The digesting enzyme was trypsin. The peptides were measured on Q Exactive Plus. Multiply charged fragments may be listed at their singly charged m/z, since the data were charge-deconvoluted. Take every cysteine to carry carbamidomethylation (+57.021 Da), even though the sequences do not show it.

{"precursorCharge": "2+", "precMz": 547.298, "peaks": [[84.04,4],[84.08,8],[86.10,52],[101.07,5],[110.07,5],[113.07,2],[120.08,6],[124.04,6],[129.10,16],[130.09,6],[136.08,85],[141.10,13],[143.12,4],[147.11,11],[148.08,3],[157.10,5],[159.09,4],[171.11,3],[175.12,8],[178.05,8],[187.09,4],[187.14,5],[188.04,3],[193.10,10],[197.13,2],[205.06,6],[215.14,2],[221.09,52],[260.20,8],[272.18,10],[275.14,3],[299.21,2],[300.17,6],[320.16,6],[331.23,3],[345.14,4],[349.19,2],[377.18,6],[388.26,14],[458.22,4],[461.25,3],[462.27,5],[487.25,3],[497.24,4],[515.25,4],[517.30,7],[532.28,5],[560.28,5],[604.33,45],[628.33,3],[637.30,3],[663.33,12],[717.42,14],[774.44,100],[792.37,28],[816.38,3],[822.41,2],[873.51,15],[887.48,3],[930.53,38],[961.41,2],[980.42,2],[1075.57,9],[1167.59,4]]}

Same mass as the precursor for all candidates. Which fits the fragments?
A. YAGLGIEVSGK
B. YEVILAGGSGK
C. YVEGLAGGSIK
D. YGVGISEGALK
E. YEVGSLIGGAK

Candidate D: YGVGISEGALK. The b and y ion matches total 2 for A, 2 for B, 3 for C, 13 for D and 2 for E.

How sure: 99%
Assignments:
E-H2O immonium 84.04
K-NH3 immonium 84.08
L/I immonium 86.10
y1-H2O 129.10
y1-NH3 130.09
Y immonium 136.08
int(GI-CO) 143.12
y1 147.11
int(GV) 157.10
int(GI) 171.11
a2 193.10
b2 221.09
y2 260.20
b3 320.16
y3 331.23
int(SEGA) 345.14
a4 349.19
b4 377.18
y4 388.26
y5 517.30
y6 604.33
y7 717.42
y8 774.44
b9-H2O 816.38
y9 873.51
y10 930.53